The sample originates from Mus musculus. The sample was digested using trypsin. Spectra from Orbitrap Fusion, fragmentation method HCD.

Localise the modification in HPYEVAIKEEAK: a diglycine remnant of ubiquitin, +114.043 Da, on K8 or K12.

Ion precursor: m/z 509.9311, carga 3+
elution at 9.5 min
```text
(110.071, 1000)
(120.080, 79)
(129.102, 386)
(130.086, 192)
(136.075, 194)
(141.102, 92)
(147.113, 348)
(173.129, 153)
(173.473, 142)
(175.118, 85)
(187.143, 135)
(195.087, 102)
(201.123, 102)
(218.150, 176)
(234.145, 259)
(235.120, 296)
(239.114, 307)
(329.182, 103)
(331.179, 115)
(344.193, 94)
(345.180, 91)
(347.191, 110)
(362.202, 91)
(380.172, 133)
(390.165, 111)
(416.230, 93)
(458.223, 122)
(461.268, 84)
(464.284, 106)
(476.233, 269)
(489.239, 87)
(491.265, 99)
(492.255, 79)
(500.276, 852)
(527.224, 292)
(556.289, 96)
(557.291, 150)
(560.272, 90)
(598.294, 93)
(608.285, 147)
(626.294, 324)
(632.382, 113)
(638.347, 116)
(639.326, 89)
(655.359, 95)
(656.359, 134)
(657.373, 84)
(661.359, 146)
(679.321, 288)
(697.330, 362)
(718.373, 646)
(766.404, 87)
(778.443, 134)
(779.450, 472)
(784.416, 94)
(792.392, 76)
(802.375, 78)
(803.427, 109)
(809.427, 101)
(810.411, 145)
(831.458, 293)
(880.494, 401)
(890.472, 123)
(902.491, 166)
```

Take y1 at 147.113, y2 at 218.150 and y4 at 476.233: this evidence fits K8 and not K12. The modified residue is K8: HPYEVAIK(+114.04)EEAK.

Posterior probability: 0.99
Assigned peaks: imm H = 110.071 | y1-H2O = 129.102 | y1-NH3 = 130.086 | imm Y = 136.075 | y1 = 147.113 | y2-NH3 = 201.123 | y2 = 218.150 | b2 = 235.120 | y3-H2O = 329.182 | y3 = 347.191 | b3-H2O = 380.172 | PYE internal = 390.165 | y6++ = 416.230 | y4-H2O = 458.223 | y4 = 476.233 | b4 = 527.224 | y9-NH3++ = 557.291 | PYEVA internal = 560.272 | a5 = 598.294 | b5-H2O = 608.285 | b5 = 626.294 | b6-H2O = 679.321 | b6 = 697.330 | y5 = 718.373 | b7-H2O = 792.392 | b7 = 810.411 | y6 = 831.458 | y7 = 902.491
Likely also present: HTFGLVQSK (2+, m/z 508.78): y2 = 234.145 | b2 = 239.114 | y3 = 362.202 | y4 = 461.268 | b5 = 556.289 | b6 = 655.359 | y7 = 778.443